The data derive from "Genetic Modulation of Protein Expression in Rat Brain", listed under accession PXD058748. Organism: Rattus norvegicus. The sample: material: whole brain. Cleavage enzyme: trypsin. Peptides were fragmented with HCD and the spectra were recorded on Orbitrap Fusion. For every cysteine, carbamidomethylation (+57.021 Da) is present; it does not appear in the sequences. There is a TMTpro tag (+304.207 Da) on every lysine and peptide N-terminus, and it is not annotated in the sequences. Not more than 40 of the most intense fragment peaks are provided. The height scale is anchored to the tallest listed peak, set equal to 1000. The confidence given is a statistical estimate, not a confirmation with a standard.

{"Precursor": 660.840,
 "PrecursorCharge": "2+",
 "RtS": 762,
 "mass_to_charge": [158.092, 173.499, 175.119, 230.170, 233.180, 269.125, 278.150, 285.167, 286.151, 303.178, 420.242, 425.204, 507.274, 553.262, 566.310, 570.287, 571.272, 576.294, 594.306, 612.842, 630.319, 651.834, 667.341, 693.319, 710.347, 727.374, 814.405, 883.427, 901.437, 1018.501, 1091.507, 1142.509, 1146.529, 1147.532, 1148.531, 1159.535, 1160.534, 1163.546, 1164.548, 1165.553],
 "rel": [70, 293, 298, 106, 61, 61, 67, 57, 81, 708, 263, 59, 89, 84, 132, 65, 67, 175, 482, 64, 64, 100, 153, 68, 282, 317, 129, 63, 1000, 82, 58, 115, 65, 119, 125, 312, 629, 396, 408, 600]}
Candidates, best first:
#1 DSSPPTEQR [99%]
Modifications: only the fixed ones
Monoisotopic mass: 1319.6642 Da
Matched intensity: 54%
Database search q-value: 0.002
Measured neutral mass: 1319.665 Da
Ion assignments: 901.437 -> y8 | 303.178 -> y2 | 594.306 -> b3 | 727.374 -> y6 | 175.119 -> y1 | 710.347 -> y6-NH3 | 420.242 -> b1 | 576.294 -> b3-H2O | 566.310 -> a3 | 814.405 -> y7 | 651.834 -> precursor-H2O²⁺ | 507.274 -> b2 | 553.262 -> internal PPTEQ | 1018.501 -> b7 | 286.151 -> y2-NH3 | 158.092 -> y1-NH3 | 630.319 -> y5 | 883.427 -> y8-H2O | 425.204 -> internal PPTE | 285.167 -> y2-H2O